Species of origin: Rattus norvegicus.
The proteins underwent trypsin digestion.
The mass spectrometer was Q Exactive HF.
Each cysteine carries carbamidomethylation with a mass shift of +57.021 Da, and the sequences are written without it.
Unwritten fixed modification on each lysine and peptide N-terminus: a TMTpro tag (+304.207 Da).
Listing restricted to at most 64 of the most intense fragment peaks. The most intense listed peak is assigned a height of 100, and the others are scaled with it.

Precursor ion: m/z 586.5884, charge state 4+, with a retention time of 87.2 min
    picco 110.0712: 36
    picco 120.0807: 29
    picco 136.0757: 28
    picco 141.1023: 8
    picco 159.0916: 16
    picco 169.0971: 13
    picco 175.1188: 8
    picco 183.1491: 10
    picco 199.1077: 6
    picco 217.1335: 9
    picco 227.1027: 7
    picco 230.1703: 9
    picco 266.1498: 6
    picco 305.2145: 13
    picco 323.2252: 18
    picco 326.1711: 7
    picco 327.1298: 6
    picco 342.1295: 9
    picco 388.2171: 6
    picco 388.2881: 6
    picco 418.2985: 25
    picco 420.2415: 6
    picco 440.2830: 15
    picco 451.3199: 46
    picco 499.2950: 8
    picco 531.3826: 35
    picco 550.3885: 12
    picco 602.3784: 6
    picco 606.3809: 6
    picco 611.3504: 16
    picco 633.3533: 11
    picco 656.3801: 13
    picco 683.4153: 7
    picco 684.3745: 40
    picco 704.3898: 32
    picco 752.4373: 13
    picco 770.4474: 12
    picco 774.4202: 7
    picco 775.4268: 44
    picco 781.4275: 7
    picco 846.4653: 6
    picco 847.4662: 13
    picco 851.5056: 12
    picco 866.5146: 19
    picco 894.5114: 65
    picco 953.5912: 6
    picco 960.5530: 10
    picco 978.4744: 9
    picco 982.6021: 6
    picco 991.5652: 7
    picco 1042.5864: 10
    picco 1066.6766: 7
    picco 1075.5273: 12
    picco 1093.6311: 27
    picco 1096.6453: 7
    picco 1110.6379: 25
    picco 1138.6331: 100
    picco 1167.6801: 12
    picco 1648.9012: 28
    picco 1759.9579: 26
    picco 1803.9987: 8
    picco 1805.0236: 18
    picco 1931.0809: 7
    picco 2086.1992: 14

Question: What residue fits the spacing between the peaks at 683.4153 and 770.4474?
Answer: The observed gap, 87.0321, agrees with the residue mass of serine (S), 87.0320.

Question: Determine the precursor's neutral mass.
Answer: Taking the proton mass 1.00728 off the m/z and then multiplying by 4 gives 2342.324 Da.

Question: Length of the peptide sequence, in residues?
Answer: Residues: 16.

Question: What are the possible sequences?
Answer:
* GHIASVLNAWPEDVVK (confidence 99%)

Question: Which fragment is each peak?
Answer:
110.0712 → immonium H
159.0916 → immonium W
305.2145 → whole tag
451.3199 → y1
499.2950 → b2
550.3885 → y2
683.4153 → b4
752.4373 → b5-H2O
770.4474 → b5
781.4275 → b12-H2O^2
851.5056 → b6-H2O
982.6021 → b7
1096.6453 → b8
1167.6801 → b9

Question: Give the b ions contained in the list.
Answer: b2, b4, b5, b7, b8 and b9.

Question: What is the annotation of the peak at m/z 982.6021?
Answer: m/z 982.6021 is due to b7, that is, the first 7 residues (GHIASVL), charge 1+.

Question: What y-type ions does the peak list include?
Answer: y1 and y2.

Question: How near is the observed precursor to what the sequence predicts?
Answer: Theoretical m/z = 586.5884, thus error = +0.1 ppm.